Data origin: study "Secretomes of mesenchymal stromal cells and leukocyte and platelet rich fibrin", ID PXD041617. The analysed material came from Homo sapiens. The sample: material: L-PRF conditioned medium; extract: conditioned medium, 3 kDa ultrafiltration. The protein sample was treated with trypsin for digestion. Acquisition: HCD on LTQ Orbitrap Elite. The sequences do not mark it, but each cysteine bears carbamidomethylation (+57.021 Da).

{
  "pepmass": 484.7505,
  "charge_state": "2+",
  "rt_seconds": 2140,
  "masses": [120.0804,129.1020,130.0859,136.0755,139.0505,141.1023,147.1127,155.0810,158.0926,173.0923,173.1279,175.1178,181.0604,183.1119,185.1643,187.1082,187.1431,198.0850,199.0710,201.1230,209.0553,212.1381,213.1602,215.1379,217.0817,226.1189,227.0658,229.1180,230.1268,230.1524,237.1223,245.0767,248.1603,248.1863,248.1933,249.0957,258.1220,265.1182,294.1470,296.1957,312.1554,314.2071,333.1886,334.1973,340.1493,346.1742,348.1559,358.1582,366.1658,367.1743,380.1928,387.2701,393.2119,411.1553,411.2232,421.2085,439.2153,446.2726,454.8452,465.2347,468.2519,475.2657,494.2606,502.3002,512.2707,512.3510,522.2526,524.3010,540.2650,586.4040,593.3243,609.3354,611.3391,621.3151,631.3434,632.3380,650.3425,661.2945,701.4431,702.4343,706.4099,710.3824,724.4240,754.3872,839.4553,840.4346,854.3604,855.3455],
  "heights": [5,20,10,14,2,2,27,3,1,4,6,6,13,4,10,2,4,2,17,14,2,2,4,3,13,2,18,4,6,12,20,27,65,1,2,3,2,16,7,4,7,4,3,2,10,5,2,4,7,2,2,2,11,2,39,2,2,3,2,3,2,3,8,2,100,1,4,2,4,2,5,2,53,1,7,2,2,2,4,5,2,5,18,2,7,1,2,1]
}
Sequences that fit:
* EDLVTYTK - 99%
Mods: none | Chemical formula: C43H69N9O16 | Theoretical neutral mass: 967.4862 Da | Precursor mass error: +0.2 ppm | Cleavages seen: 7 of 7 | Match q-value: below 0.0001 | From protein: Vinculin (VCL, P18206) | Residues: 155-162 | Neutral mass: 967.486 Da | Residues whose order the peaks leave open: none
Explained peaks: 512.2707 [y(4)]; 248.1603 [y(2)]; 611.3391 [y(5)]; 411.2232 [y(3)]; 245.0767 [b(2)]; 147.1127 [y(1)]; 129.1020 [y(1)-H2O]; 237.1223 [int(TY-CO)]; 724.4240 [y(6)]; 227.0658 [b(2)-H2O]; 265.1182 [int(TY)]; 136.0755 [immonium Y]; 201.1230 [int(VT)]; 217.0817 [a(2)]; 230.1524 [y(2)-H2O]; 393.2119 [y(3)-H2O]; 185.1643 [int(LV-CO)]; 340.1493 [b(3)-H2O]; 130.0859 [y(1)-NH3]; 494.2606 [y(4)-H2O]; 839.4553 [y(7)]; 366.1658 [int(TYT)]; 173.1279 [int(VT-CO)]; 593.3243 [y(5)-H2O]; 358.1582 [b(3)]; 183.1119 [int(VT-H2O)]; 213.1602 [int(LV)]; 540.2650 [b(5)-H2O]; 314.2071 [int(LVT)]; 229.1180 [int(DL)]; 296.1957 [int(LVT-H2O)]; 465.2347 [int(VTYT)]; 439.2153 [b(4)-H2O]; 706.4099 [y(6)-H2O]; 348.1559 [int(TYT-H2O)]